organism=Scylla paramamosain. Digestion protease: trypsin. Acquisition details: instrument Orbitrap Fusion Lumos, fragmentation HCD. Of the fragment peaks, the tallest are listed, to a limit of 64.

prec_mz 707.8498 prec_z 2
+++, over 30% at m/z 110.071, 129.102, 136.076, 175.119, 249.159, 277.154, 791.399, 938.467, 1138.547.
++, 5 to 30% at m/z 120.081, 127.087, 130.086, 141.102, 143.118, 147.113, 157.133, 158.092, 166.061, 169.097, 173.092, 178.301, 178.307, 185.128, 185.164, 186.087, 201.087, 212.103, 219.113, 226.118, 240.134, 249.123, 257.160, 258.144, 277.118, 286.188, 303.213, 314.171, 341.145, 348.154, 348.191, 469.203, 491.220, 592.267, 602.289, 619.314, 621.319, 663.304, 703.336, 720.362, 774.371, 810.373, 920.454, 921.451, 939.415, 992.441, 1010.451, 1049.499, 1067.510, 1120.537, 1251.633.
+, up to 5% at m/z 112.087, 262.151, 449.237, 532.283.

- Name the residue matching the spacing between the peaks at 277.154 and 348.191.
  The gap comes to 71.037. The residue that fits is alanine (A), residue mass 71.037.

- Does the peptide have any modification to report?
  No.

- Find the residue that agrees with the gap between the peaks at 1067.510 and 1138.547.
  It works out to 71.037, which fits alanine (A) (residue mass 71.037).

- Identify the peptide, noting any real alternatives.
  YLAEFATSNDRK [secure]

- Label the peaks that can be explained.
  112.09 is Imm-R-NH3, 120.08 is Imm-F, 129.10 is y1-H2O, 130.09 is y1-NH3, 136.08 is Imm-Y, 147.11 is y1, 157.13 is int(LA-CO), 173.09 is int(AT), 185.13 is int(LA), 201.09 is int(AE), 219.11 is int(FA), 249.12 is int(EF-CO), 249.16 is a2, 277.12 is int(EF), 277.15 is b2, 286.19 is y2-NH3, 303.21 is y2, 314.17 is int(LAE), 348.15 is int(AEF), 348.19 is b3, 532.28 is y4, 602.29 is y5-NH3, 619.31 is y5, 703.34 is y6-NH3, 720.36 is y6, 774.37 is y7-NH3, 791.40 is y7, 920.45 is y8-H2O, 921.45 is y8-H2O M+1, 938.47 is y8, 1049.50 is y9-H2O, 1067.51 is y9, 1120.54 is y10-H2O, 1138.55 is y10, 1251.63 is y11

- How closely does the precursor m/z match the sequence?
  The m/z calculates to 707.8517, so the error is -2.7 ppm.

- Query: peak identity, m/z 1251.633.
  The identity of the m/z 1251.633 peak is y11: the last 11 residues (LAEFATSNDRK), charge 1+.

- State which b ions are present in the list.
  b2 and b3.